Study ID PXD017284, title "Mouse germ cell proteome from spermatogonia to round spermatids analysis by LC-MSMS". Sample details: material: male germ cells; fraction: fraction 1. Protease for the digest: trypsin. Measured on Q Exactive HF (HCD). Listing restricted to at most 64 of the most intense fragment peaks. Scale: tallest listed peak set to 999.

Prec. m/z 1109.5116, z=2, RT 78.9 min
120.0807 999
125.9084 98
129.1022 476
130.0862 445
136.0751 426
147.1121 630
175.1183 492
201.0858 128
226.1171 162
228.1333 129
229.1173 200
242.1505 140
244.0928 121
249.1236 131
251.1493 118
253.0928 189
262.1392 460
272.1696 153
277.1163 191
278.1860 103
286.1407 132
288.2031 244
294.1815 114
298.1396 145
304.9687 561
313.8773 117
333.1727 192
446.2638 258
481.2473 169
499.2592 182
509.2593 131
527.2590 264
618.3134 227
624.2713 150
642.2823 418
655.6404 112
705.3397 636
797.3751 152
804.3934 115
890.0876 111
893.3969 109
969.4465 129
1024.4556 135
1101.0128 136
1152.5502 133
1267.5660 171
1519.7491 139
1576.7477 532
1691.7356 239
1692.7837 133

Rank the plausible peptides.
* EFLHN[Deamidated]GPDLQDFVSGDLADK [99%]

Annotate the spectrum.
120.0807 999 imm F
125.9084 98 none
129.1022 476 y1-H2O
130.0862 445 y1-NH3
136.0751 426 none
147.1121 630 y1
175.1183 492 none
201.0858 128 none
226.1171 162 none
228.1333 129 none
229.1173 200 internal DL
242.1505 140 internal LQ
244.0928 121 internal QD
249.1236 131 a2
251.1493 118 internal LH
253.0928 189 internal HN[Deamidated]
262.1392 460 y2
272.1696 153 none
277.1163 191 b2
278.1860 103 none
286.1407 132 internal GDL
288.2031 244 none
294.1815 114 none
298.1396 145 none
304.9687 561 none
313.8773 117 none
333.1727 192 y3
446.2638 258 y4
481.2473 169 none
499.2592 182 none
509.2593 131 b4-H2O
527.2590 264 b4
618.3134 227 y6
624.2713 150 b5-H2O
642.2823 418 b5
655.6404 112 none
705.3397 636 y7
797.3751 152 none
804.3934 115 none
890.0876 111 none
893.3969 109 none
969.4465 129 none
1024.4556 135 b9
1101.0128 136 precursor-NH3++
1152.5502 133 b10
1267.5660 171 b11
1519.7491 139 y14
1576.7477 532 y15
1691.7356 239 none
1692.7837 133 none

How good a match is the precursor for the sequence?
That is an error of -6.3 ppm, since the calculated m/z is 1109.5186.

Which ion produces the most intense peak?
The signal at m/z 120.0807 is annotated imm F: the immonium ion of phenylalanine.

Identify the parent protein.
Lipoyl synthase, mitochondrial (Lias, Q99M04), residues 36 to 55.